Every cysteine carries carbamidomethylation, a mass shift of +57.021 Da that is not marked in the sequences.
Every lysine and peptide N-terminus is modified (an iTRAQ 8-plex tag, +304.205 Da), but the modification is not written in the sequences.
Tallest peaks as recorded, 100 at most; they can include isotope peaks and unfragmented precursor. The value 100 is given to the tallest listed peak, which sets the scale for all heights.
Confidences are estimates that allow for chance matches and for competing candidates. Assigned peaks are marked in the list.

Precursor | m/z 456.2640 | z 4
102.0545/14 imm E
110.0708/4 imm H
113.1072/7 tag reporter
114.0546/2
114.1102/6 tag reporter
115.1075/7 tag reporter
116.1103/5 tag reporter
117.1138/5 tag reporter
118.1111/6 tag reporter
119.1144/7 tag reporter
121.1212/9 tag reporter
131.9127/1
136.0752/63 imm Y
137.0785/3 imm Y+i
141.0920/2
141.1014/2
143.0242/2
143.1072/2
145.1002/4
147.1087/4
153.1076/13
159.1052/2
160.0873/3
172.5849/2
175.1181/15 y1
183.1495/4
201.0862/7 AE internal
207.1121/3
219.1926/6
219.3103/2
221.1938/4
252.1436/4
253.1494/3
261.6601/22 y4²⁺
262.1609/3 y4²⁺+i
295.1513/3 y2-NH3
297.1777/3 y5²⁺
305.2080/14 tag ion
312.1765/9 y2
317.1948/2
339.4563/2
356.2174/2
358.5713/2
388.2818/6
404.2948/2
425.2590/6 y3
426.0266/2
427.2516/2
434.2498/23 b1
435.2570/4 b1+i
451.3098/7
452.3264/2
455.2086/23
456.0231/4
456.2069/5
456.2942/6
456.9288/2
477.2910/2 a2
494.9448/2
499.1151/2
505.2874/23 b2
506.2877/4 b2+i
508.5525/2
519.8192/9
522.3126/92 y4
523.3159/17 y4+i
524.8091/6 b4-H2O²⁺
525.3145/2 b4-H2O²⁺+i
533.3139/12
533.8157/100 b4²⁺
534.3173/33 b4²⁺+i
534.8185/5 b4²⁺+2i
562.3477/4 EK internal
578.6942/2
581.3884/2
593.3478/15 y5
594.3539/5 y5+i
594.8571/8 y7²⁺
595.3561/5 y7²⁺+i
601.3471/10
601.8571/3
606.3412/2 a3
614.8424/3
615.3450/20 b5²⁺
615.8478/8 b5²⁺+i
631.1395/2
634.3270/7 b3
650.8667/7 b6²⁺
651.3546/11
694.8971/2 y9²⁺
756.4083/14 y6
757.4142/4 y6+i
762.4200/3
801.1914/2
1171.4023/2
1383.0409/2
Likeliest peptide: EAEKYAPLHR - 0.99
Modifications: only the fixed ones | Molecular formula: C68[13C]14H132N22[15N]2O22 | Precursor error: -4.9 ppm | Measured neutral mass: 1821.027 Da

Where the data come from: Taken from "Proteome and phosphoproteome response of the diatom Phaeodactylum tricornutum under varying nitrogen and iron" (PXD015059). The specimen is from Phaeodactylum tricornutum. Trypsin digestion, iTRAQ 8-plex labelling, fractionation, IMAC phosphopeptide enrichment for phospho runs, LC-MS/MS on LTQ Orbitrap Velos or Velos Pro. Conditions of this sample: material: cells; fraction: fraction 2. Analysis was carried out on LTQ Orbitrap Velos.